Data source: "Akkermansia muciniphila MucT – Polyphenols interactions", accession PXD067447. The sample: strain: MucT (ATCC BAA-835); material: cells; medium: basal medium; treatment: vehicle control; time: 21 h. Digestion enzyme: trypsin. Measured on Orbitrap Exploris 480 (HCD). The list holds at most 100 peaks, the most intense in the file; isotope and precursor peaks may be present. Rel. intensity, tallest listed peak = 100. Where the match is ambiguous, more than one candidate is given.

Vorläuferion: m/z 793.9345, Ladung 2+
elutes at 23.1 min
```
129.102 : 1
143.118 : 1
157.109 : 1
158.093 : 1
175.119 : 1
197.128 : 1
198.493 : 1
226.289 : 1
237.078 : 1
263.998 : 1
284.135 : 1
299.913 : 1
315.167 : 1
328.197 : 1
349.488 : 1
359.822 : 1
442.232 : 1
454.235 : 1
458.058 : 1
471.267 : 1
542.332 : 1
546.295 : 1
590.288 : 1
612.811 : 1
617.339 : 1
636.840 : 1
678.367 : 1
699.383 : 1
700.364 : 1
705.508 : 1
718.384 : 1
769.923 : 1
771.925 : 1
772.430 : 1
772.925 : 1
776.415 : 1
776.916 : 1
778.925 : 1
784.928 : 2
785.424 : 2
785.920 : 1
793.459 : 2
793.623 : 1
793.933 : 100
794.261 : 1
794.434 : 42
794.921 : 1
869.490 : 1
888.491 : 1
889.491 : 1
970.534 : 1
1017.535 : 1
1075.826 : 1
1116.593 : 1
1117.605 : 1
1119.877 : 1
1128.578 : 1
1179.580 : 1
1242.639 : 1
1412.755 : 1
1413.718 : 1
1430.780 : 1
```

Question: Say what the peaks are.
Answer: y(1)+ +R (175.119), y(5)+ (546.295), y(6)+ +A (617.339), y(7)+ +T (718.384), y(9)+ +GI (888.491), y(10)+ +E (1017.535), y(11)+ +V (1116.593), b(4)+ (315.167), b(5)+ +R (471.267), b(7)+ +VE (699.383), b(9)+ +GI (869.490), b(10)+ +T (970.534), b(13)+ +ASN (1242.639), b(14)++ +L (678.367), b(15)+ +G (1412.755), y(1)-H2O+ (157.109), y(1)-NH3+ (158.093), y(3)-NH3+ (328.197), y(7)-H2O+ (700.364), b(5)-NH3+ (454.235), b(13)-H2O++ (612.811), a(2)+ (143.118), prec-H2O++ (784.928), prec-NH3++ (785.424), prec++ (793.933), prec-NH3++ isotope (785.920), prec++ isotope (794.434), y(9)+ isotope (889.491), y(11)+ isotope (1117.605)

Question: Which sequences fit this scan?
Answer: GLGSRVEGITASNLGR - very strong

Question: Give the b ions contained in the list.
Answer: b4, b5, b7, b9, b10, b13, b14 and b15.